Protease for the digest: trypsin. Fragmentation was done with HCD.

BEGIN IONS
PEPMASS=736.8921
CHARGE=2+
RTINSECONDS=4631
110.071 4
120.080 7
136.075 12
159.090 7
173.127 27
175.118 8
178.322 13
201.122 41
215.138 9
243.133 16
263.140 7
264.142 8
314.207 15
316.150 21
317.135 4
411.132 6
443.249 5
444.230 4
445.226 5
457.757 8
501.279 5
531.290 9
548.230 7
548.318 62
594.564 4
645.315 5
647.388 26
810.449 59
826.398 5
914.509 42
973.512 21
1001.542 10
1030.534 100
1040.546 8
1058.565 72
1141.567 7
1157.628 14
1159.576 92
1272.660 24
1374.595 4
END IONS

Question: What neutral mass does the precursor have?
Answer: 1471.770 Da, found by subtracting 1.00728 from the m/z and multiplying the difference by 2.

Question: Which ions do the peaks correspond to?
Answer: [(136.075, "imm(Y)"), (173.127, "a2+"), (175.118, "y1+"), (201.122, "b2+"), (215.138, "internal IE-CO"), (243.133, "internal IE"), (263.140, "internal YV"), (314.207, "b3+"), (443.249, "b4+"), (531.290, "y4-NH3+"), (548.318, "y4+"), (647.388, "y5+"), (810.449, "y6+"), (826.398, "b7+"), (973.512, "y7+"), (1030.534, "y8+"), (1141.567, "y9-H2O+"), (1159.576, "y9+"), (1272.660, "y10+")]

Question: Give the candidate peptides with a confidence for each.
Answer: SLIEGYYVPYLR
Match confidence: 99%